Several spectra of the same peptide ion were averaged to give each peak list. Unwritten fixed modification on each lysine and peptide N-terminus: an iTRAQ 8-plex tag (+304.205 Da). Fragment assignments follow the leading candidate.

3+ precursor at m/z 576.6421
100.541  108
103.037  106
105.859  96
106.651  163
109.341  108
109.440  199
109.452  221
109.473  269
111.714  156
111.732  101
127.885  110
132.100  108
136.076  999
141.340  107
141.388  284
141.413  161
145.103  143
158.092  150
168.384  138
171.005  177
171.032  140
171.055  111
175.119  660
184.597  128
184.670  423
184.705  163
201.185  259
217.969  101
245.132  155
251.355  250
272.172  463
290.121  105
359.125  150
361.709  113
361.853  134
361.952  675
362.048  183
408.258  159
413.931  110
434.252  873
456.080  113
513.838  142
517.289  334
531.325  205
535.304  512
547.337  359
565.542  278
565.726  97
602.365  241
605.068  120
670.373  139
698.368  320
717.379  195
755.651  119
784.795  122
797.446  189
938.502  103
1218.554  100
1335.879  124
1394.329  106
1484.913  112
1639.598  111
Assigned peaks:
  136.076 Imm-Y
  158.092 y1-NH3
  175.119 y1
  359.125 internal DDAG
  434.252 b1
  517.289 b2-H2O
  531.325 y5
  535.304 b2
  602.365 y6
  670.373 a3
  698.368 b3
  797.446 b4
Possible sequences:
1. ETYVVDDAGVLSR (near certain)
PTMs: only the fixed ones | Theoretical neutral mass: 1726.9044 Da | Share of listed intensity explained: 36% | Protein match: UPF0603 protein At1g54780, chloroplastic (At1g54780, Q9ZVL6) | Residues: 97-109 | Organism: Arabidopsis thaliana

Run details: The specimen is from Arabidopsis thaliana. Tandem mass spectra were obtained by HCD.